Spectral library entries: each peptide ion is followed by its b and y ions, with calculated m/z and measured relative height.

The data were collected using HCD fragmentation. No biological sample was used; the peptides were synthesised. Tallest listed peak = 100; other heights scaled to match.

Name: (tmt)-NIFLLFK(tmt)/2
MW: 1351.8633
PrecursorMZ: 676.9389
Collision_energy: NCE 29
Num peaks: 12
344.213 53 b1
376.276 40 y1
457.297 80 b2
523.344 72 y2
604.366 45 b3
636.428 71 y3
717.450 64 b4
749.512 35 y4
830.534 42 b5
896.581 100 y5
977.602 14 b6
1009.665 42 y6

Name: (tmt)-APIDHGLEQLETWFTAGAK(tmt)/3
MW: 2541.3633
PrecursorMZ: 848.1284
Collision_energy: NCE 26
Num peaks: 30
301.207 5 b1
376.276 35 y1
410.729 10 b6++
447.313 20 y2
467.271 10 b7++
504.334 100 y3
531.793 25 b8++
575.371 65 y4
595.822 65 b9++
626.371 10 b4
652.364 60 b10++
676.419 100 y5
716.885 100 b11++
763.430 10 b5
767.409 95 b12++
820.451 10 b6
823.488 100 y6
860.449 40 b13++
933.536 5 b7
933.983 50 b14++
984.507 30 b15++
1009.567 45 y7
1020.025 20 b16++
1048.536 15 b17++
1062.578 10 b8
1084.055 10 b18++
1110.615 30 y8
1239.657 25 y9
1352.741 10 y10
1432.763 5 b11

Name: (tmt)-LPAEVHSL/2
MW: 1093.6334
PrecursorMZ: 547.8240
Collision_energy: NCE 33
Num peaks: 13
110.071 83 immonium H
132.102 1 y1
219.134 6 y2
343.254 24 b1
356.193 25 y3
438.761 52 b6++
455.261 6 y4
482.277 36 b7++
511.344 5 b3
640.387 63 b4
739.455 100 b5
752.394 5 y7
876.514 3 b6

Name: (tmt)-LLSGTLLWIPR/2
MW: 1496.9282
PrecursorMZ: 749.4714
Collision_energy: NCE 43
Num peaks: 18
175.119 38 y1
272.172 88 y2
343.254 100 b1
385.256 20 y3
456.338 34 b2
543.370 15 b3
571.335 18 y4
600.392 14 b4
684.419 12 y5
701.440 57 b5
797.503 8 y6
814.524 86 b6
898.551 4 y7
927.608 70 b7
955.572 11 y8
1042.604 22 y9
1113.687 6 b8
1155.688 28 y10

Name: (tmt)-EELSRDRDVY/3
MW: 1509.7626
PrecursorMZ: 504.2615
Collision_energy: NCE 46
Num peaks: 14
182.081 20 y1
281.150 2 y2
359.213 63 b1
422.740 4 b5++
480.253 16 b6++
488.255 100 b2
512.265 4 y8++
552.278 14 y4
558.304 2 b7++
576.786 4 y9++
601.339 22 b3
667.305 10 y5
688.371 10 b4
959.500 4 b6

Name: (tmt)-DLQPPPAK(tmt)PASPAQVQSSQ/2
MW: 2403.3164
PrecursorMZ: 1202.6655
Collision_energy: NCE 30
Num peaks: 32
147.076 1 y1
234.108 1 y2
321.140 1 y3
345.197 14 b1
449.199 3 y4
458.281 15 b2
548.267 2 y5
586.340 100 b3
676.326 1 y6
683.393 12 b4
737.445 2 b10++
780.445 2 b5
780.961 6 b11++
844.416 8 y8
861.473 2 y15++
865.006 3 b13++
909.999 21 y16++
929.035 7 b14++
931.448 3 y9
948.535 3 b7
978.570 7 b15++
1042.599 6 b16++
1086.115 3 b17++
1099.538 12 y11
1129.631 3 b18++
1305.793 12 b8
1456.796 2 y12
1473.883 1 b10
1560.915 2 b11
1624.886 2 y14
1721.938 3 y15
1818.991 9 y16